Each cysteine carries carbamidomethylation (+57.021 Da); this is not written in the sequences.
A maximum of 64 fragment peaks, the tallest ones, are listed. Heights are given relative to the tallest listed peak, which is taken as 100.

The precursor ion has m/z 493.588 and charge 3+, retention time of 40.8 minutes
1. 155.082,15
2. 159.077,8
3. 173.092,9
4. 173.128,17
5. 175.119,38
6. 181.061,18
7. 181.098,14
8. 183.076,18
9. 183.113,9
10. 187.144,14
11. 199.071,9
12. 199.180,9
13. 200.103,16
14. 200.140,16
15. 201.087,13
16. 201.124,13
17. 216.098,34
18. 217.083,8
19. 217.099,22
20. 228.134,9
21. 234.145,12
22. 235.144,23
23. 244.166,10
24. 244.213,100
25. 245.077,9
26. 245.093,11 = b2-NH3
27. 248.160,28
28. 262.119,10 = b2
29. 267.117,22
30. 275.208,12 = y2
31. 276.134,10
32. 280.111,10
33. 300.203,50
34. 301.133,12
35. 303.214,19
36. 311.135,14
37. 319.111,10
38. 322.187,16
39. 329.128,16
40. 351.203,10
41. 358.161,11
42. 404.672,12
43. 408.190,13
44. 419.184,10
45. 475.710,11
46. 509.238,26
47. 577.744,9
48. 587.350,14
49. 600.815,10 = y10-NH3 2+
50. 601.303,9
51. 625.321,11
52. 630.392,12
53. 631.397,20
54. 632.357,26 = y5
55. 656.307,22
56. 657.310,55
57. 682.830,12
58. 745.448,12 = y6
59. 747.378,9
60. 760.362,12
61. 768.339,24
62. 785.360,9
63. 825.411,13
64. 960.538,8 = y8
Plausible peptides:
* FNQETNIDELKK	90%
Mods: none | Molecular formula: C64H103N17O23 | Calculated mass: 1477.7413 Da | Share of listed intensity explained: 8% | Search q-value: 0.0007 | From protein: START domain-containing protein (EHI_183570, C4M736) | Organism: Entamoeba histolytica | Stretches of unproven order: F1-N2, Q3-E4, T5-N6, D8-L10

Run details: Material from Entamoeba histolytica HM-1:IMSS was analysed. Experimental condition: strain: HM-1:IMSS; material: trophozoites; genotype: empty vector (pEhEx-HA mock); treatment: DSP crosslinking; medium: BIS medium; extract: anti-HA co-immunoprecipitation eluate. Peptides were generated by digestion with trypsin. Which instrument? Orbitrap Fusion Lumos.